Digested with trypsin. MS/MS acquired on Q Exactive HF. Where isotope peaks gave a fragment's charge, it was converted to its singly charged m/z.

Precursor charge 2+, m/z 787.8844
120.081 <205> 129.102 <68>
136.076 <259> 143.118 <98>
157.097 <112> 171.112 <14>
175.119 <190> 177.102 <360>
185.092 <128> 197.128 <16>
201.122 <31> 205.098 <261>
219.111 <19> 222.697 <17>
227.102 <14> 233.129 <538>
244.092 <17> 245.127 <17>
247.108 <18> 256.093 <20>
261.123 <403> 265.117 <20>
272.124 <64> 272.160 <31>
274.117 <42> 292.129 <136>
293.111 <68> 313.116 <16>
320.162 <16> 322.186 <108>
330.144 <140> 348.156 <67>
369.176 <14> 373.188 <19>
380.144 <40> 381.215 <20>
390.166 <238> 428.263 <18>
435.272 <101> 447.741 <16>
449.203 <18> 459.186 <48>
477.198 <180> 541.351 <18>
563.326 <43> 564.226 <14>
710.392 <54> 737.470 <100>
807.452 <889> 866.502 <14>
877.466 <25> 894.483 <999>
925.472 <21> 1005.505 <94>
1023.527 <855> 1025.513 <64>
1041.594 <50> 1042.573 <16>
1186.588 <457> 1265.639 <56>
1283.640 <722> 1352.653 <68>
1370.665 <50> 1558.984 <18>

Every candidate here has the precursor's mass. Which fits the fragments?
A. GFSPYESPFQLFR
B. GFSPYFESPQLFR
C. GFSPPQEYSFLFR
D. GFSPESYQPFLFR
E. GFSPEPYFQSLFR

Final answer: A, GFSPYESPFQLFR.

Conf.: 99%
Labelled peaks:
120.081: immonium F
136.076: immonium Y
157.097: int SP-CO
175.119: y1
177.102: a2
185.092: int SP
205.098: b2
233.129: int PY-CO
245.127: int PF
261.123: int PY
265.117: int YE-CO
274.117: b3-H2O
292.129: b3
293.111: int YE
322.186: y2
330.144: int SPY-H2O
348.156: int SPY
373.188: int PFQ
380.144: int YES
390.166: int PYE
435.272: y3
447.741: y7++
477.198: int SPYE
563.326: y4
710.392: y5
807.452: y6
877.466: y7-NH3
894.483: y7
1005.505: y8-H2O
1023.527: y8
1186.588: y9
1265.639: y10-H2O
1283.640: y10
1352.653: y11-H2O
1370.665: y11